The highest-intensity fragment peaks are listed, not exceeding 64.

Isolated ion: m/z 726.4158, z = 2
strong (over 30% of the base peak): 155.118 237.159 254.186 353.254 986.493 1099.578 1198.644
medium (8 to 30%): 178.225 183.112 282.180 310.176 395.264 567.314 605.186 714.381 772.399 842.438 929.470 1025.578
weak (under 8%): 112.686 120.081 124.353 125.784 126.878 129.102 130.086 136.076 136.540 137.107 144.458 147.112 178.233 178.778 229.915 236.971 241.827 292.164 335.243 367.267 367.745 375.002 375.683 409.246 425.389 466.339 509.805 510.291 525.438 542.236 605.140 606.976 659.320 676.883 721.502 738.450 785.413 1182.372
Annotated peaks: none
Candidates, best first: no confident match

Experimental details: The sample was taken from Homo sapiens. Sample details: material: ErbB2 immunoprecipitate, gel band. Proteins were proteolysed with trypsin. Spectra from Orbitrap Fusion, fragmentation method HCD.